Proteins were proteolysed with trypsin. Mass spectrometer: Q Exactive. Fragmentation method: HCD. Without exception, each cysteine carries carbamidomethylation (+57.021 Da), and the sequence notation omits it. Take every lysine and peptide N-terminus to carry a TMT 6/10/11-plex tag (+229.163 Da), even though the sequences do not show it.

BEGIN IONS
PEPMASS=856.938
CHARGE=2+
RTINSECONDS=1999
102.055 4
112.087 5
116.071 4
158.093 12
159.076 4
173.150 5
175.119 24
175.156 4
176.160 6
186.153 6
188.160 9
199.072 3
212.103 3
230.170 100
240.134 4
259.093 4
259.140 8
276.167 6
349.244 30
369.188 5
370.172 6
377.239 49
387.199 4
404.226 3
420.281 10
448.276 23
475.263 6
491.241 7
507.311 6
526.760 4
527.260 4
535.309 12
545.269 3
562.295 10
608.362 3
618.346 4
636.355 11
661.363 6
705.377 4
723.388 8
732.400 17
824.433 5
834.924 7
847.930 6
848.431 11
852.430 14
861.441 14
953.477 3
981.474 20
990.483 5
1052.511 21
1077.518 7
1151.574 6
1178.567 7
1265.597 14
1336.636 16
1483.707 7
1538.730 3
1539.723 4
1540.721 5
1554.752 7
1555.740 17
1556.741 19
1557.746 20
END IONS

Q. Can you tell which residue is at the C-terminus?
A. Arginine, R.

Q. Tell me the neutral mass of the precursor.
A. 1711.861 Da, obtained as 2 × (m/z − 1.00728).

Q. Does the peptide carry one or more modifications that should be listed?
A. No, none to report.

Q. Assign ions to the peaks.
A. 175.119 is y1 +R | 276.167 is y2 +T | 404.226 is y3 +Q | 475.263 is y4 +A | 562.295 is y5 +S | 661.363 is y6 +V | 732.400 is y7 +A | 861.441 is y8 +E | 990.483 is y9 +E | 1077.518 is y10 +S | 1178.567 is y11 +T | 1265.597 is y12 +S | 1336.636 is y13 +A | 377.239 is b1 +F | 448.276 is b2 +A | 535.309 is b3 +S | 636.355 is b4 +T | 723.388 is b5 +S | 852.430 is b6 +E | 981.474 is b7 +E | 1052.511 is b8 +A | 1151.574 is b9 +V | 158.093 is y1-NH3 | 259.140 is y2-NH3 | 387.199 is y3-NH3 | 545.269 is y5-NH3 | 618.346 is b4-H2O | 705.377 is b5-H2O | 349.244 is a1 | 420.281 is a2 | 507.311 is a3 | 608.362 is a4 | 824.433 is a6 | 953.477 is a7 | 847.930 is p-H2O²⁺ | 848.431 is p-NH3²⁺ | 159.076 is int(AS) | 259.093 is int(EE) | 102.055 is imm. E | 112.087 is imm. R-NH3 | 230.170 is intact tag

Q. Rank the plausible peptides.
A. FASTSEEAVSAQTR [high, 99%]

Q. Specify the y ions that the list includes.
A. y1, y2, y3, y4, y5, y6, y7, y8, y9, y10, y11, y12 and y13.

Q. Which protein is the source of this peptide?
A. CAP-Gly domain-containing linker protein 1 (Clip1, Q922J3), residues 813 to 826.

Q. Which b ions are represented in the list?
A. b1, b2, b3, b4, b5, b6, b7, b8 and b9.